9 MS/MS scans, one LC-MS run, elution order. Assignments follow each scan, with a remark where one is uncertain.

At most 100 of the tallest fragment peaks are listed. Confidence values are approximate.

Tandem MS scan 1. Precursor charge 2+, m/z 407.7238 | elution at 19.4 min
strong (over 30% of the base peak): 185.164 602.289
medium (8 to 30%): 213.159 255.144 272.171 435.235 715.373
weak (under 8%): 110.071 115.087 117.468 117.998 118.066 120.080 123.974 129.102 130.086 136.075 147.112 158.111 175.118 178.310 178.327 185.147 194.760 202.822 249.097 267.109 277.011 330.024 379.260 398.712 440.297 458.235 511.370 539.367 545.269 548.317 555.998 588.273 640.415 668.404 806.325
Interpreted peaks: 175.118 = y1, 272.171 = y2, 458.235 = y4, 545.269 = y5, 602.289 = y6, 715.373 = y7, 213.159 = b2, 255.144 = y2-NH3, 185.164 = a2
Possible peptides:
- VLGSGEPR 98%
Molecular formula: C34H59N11O12
Mass error: -1.7 ppm
Observed mass: 813.433 Da

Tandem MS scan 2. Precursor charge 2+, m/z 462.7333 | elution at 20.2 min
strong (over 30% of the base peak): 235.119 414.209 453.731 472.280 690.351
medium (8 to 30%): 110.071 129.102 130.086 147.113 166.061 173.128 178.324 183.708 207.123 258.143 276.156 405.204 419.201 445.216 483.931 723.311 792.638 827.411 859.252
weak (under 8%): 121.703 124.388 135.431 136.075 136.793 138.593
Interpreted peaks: none made
Possible peptides: unassigned
Observed mass: 923.452 Da

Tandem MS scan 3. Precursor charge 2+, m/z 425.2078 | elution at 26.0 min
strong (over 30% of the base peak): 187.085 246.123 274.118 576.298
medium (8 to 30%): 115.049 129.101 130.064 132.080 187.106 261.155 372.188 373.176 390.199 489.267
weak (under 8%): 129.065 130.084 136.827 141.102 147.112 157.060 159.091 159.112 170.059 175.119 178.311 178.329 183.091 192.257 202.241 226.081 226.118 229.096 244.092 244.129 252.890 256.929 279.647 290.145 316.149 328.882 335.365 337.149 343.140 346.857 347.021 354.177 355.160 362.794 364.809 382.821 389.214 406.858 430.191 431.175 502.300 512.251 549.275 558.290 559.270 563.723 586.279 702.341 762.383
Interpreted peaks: 147.112 = y1, 261.155 = y2, 390.199 = y3, 489.267 = y4, 576.298 = y5, 762.383 = y6, 274.118 = b2, 129.101 = y1-H2O, 130.084 = y1-NH3, 244.129 = y2-NH3, 372.188 = y3-H2O, 373.176 = y3-NH3, 558.290 = y5-H2O, 559.270 = y5-NH3, 279.647 = y5-H2O++, 343.140 = b3-H2O, 246.123 = a2, 159.112 = internal SV-CO, 187.106 = internal SV, 226.081 = internal EN-H2O, 244.092 = internal EN, 316.149 = internal SVE, 430.191 = internal SVEN, 159.091 = W immonium
Possible peptides:
- SWSVENK 98%
Molecular formula: C37H56N10O13
Mass error: -2.1 ppm
Observed mass: 848.401 Da

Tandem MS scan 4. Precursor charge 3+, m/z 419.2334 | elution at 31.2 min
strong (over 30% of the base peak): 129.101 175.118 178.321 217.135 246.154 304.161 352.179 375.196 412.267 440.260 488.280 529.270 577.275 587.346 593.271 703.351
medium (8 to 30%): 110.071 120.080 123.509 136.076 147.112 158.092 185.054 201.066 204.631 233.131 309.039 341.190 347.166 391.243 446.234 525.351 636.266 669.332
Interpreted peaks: none made
Possible peptides: unknown
Observed mass: 1254.678 Da

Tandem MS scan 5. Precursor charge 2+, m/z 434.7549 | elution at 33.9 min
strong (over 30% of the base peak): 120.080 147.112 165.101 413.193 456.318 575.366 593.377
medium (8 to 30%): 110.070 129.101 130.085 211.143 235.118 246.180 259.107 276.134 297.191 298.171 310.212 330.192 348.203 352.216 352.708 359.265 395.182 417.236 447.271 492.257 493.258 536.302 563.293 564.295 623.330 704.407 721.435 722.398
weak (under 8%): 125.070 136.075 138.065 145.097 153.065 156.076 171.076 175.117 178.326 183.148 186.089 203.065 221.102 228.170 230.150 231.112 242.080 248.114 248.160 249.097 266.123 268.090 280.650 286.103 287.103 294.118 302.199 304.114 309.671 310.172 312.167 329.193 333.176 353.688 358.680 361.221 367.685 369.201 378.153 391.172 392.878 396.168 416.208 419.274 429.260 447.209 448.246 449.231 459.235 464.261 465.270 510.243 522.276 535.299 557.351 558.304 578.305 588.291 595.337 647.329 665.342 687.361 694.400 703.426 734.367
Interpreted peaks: none made
Possible peptides: unidentified
Observed mass: 867.495 Da

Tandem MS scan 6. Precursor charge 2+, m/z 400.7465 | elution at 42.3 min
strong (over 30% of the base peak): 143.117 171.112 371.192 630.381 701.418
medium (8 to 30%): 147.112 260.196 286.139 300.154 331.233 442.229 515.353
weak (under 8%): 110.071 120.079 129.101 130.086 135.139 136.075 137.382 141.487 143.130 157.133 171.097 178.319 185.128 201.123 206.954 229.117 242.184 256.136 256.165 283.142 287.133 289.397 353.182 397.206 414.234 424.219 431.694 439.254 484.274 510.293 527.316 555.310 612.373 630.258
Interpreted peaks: 147.112 = y1, 260.196 = y2, 331.233 = y3, 515.353 = y5, 630.381 = y6, 701.418 = y7, 171.112 = b2, 286.139 = b3, 129.101 = y1-H2O, 130.086 = y1-NH3, 242.184 = y2-H2O, 612.373 = y6-H2O, 143.117 = a2, 157.133 = internal LA-CO, 185.128 = internal LA, 201.123 = internal DL-CO, 229.117 = internal DL, 256.165 = internal LAA, 300.154 = internal ADL, 371.192 = internal ADLA
Possible peptides:
- VADLAALK 90%
Molecular formula: C36H65N9O11
Mass error: -2.4 ppm
Observed mass: 799.478 Da

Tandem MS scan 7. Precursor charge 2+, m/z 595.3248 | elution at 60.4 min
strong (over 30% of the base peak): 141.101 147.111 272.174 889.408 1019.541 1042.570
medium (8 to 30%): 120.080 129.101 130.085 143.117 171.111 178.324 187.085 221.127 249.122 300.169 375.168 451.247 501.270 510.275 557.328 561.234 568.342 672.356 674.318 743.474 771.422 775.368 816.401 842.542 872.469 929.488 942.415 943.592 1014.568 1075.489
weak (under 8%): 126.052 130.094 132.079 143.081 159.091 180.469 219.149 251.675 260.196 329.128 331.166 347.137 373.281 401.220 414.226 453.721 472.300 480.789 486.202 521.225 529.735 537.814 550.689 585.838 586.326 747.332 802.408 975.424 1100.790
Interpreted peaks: 147.111 = y1, 557.328 = y5, 672.356 = y6, 771.422 = y7, 872.469 = y8, 1019.541 = y9, 510.275 = y9++, 171.111 = b2, 129.101 = y1-H2O, 130.085 = y1-NH3, 501.270 = y9-H2O++, 300.169 = b3-H2O, 401.220 = b4-H2O, 143.117 = a2, 586.326 = precursor-H2O++, 120.080 = F immonium
Possible peptides:
- AVFTVDPELAK 90%
Molecular formula: C55H88N12O17
Mass error: -3.4 ppm
Observed mass: 1188.635 Da

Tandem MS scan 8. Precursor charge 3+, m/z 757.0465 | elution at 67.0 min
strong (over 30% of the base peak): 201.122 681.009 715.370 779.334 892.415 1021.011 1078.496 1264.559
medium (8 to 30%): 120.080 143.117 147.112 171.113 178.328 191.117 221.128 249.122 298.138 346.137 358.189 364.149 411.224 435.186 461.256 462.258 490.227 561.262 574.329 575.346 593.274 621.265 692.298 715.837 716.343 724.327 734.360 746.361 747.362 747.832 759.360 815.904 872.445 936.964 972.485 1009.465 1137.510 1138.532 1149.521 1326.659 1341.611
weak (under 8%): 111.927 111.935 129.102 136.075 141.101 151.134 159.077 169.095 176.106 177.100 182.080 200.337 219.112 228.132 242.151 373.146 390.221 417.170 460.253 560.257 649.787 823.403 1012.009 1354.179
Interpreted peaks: 147.112 = y1, 715.370 = y6, 358.189 = y6++, 715.837 = y14++, 759.360 = y15++, 815.904 = y16++, 872.445 = y17++, 936.964 = y18++, 972.485 = y19++, 1021.011 = y20++, 681.009 = y20+++, 129.102 = y1-H2O, 1012.009 = y20-H2O++, 201.122 = a2, 298.138 = internal PAE, 411.224 = internal IPAE, 716.343 = y14++ M+1
Possible peptides:
- DIPAELLSGTVGTNADPGEREK 90%
Molecular formula: C95H157N27O37
Mass error: -2.5 ppm
Observed mass: 2268.118 Da

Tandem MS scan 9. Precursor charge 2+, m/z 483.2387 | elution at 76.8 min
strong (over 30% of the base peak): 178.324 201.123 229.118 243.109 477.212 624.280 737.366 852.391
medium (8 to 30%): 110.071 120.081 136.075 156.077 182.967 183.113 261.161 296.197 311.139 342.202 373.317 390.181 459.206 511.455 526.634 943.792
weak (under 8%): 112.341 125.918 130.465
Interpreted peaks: none made
Possible peptides: unassigned
Observed mass: 964.463 Da

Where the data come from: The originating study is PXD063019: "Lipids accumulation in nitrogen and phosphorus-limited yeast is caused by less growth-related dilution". The study's record names Yarrowia lipolytica and Rhodotorula toruloides. Recorded for this sample: strain: IFO0880; material: cells; method: label-free data-dependent acquisition, Orbitrap Fusion Lumos. The protein sample was treated with trypsin for digestion. Fragmentation type: HCD.